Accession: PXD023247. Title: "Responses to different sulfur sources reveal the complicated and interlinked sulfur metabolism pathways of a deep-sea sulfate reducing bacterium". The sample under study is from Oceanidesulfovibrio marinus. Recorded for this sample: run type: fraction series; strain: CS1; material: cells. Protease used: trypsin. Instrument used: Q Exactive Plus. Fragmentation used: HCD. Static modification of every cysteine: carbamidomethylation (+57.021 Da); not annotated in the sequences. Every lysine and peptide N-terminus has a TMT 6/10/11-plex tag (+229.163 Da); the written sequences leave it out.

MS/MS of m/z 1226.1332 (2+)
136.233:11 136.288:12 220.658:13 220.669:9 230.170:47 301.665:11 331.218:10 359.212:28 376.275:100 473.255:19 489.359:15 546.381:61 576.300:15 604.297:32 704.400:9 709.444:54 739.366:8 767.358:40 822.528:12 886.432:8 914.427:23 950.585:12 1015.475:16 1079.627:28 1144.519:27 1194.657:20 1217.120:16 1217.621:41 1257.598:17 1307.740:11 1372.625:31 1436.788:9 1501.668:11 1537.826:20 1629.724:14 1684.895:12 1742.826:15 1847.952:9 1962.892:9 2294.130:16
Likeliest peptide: ENMYFTEIDEQIYGIK [0.99]
Modified residues: only the fixed ones
Monoisotopic mass: 2450.2445 Da
Error: +3.0 ppm
Backbone bonds with an ion: 15 of 15
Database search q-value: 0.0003
Species: Oceanidesulfovibrio marinus
Observed mass: 2450.252 Da
Residues the ladder does not order: none
Ion assignments:
136.233 11 unassigned
136.288 12 unassigned
220.658 13 unassigned
220.669 9 unassigned
230.170 47 tag ion
301.665 11 unassigned
331.218 10 a1
359.212 28 b1
376.275 100 y1
473.255 19 b2
489.359 15 y2
546.381 61 y3
576.300 15 a3
604.297 32 b3
704.400 9 unassigned
709.444 54 y4
739.366 8 a4
767.358 40 b4
822.528 12 y5
886.432 8 a5
914.427 23 b5
950.585 12 y6
1015.475 16 b6
1079.627 28 y7
1144.519 27 b7
1194.657 20 y8
1217.120 16 precursor-H2O++
1217.621 41 precursor-NH3++
1257.598 17 b8
1307.740 11 y9
1372.625 31 b9
1436.788 9 y10
1501.668 11 b10
1537.826 20 y11
1629.724 14 b11
1684.895 12 y12
1742.826 15 b12
1847.952 9 y13
1962.892 9 b14
2294.130 16 unassigned